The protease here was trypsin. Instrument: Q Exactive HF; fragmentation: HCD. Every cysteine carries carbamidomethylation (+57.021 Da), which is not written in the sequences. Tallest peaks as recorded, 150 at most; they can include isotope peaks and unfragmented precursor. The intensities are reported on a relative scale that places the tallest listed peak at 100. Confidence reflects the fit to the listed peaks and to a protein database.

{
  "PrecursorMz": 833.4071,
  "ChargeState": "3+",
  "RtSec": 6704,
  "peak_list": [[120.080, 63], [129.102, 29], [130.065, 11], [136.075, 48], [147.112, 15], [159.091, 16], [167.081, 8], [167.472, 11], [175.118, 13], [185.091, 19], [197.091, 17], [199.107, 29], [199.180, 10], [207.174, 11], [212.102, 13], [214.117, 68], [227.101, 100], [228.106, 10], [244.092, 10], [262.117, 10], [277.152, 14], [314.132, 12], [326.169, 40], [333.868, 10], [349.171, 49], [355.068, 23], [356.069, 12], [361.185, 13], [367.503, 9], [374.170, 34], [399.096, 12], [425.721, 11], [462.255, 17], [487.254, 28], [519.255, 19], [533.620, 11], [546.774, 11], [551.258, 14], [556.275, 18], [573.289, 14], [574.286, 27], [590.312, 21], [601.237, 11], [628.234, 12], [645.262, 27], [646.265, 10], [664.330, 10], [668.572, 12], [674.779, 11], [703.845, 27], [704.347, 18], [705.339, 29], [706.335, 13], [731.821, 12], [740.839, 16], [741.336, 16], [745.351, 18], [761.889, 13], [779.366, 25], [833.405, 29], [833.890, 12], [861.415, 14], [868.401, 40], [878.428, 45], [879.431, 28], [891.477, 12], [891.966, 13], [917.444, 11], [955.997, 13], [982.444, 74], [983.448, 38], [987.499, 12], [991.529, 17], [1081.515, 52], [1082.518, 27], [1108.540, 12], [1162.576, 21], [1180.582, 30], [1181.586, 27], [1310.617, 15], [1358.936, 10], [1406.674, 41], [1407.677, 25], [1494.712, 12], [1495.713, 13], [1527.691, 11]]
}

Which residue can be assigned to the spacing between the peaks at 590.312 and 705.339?
Delta = 115.027; match: aspartate (D) (residue mass 115.027).

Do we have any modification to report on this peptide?
No, none.

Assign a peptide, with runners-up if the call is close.
VNFGTPEFLSPEVVNYDQISDK (almost certain, 99%)

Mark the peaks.
Imm-F (120.080), y1-H2O+ (129.102), Imm-Y (136.075), y1+ (147.112), internal-SP-H2O (167.081), internal-SP (185.091), b2-NH3+ (197.091), internal-TP (199.107), b2+ (214.117), internal-PE (227.101), internal-PE 13C (228.106), internal-DQ (244.092), internal-NF (262.117), internal-SPE (314.132), internal-PEV (326.169), y3+ (349.171), b3+ (361.185), internal-PEF (374.170), y4+ (462.255), internal-PEFL (487.254), b5+ (519.255), y5-NH3+ (573.289), internal-PEFLS (574.286), y5+ (590.312), y12++ (703.845), y12++ 13C (704.347), y6+ (705.339), b7+ (745.351), parent+++ (833.405), y7+ (868.401), y8+ (982.444), y8+ 13C (983.448), b9-H2O+ (987.499), y9+ (1081.515), y9+ 13C (1082.518), y10-H2O+ (1162.576), y10+ (1180.582), y10+ 13C (1181.586), y12+ (1406.674), y12+ 13C (1407.677)

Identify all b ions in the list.
b2, b3, b5 and b7.

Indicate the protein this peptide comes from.
Myosin light chain kinase 2, skeletal/cardiac muscle (Mylk2, Q8VCR8), residues 458 to 479.

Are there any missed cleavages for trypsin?
None were missed.

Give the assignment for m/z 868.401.
m/z 868.401: y7+, the last 7 residues (YDQISDK), charge 1+.